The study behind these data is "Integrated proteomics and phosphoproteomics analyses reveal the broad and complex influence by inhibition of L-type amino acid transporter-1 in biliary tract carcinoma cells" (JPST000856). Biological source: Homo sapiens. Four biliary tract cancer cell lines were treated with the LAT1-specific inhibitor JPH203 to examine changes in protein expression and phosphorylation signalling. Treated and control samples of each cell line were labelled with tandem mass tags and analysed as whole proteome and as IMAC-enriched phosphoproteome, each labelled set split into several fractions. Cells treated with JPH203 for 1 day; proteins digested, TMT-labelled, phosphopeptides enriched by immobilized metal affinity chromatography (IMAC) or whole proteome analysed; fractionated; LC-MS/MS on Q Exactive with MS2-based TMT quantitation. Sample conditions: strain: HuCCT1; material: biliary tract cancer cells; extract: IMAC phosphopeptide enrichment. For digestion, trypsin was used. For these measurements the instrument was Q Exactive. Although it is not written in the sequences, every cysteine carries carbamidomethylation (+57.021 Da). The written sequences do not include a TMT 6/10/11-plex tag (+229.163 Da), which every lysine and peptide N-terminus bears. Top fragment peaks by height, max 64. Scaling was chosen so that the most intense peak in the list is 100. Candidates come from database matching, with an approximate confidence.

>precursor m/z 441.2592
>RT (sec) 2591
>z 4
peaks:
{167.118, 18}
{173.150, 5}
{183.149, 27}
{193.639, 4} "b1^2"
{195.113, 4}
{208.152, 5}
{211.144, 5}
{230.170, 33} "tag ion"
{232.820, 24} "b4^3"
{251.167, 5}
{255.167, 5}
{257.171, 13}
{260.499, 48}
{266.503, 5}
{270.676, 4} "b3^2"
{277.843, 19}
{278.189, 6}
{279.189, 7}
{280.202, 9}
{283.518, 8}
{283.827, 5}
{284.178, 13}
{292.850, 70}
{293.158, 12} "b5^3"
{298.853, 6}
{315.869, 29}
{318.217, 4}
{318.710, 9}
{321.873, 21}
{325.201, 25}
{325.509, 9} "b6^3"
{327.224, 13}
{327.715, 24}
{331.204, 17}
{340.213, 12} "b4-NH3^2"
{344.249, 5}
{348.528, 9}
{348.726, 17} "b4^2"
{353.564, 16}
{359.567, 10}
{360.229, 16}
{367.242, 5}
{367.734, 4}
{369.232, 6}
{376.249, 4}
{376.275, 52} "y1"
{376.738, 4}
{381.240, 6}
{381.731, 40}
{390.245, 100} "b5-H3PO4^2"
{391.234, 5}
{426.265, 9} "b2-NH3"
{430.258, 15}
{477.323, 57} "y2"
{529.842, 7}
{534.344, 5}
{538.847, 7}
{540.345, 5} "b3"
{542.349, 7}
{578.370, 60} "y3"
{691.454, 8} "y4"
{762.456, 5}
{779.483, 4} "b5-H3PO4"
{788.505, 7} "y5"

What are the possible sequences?
1. RGPRT(+79.97)PPITTK	high

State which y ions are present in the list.
y1, y2, y3, y4 and y5.

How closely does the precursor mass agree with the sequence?
The deviation from the calculated m/z of 441.2590 is +0.5 ppm.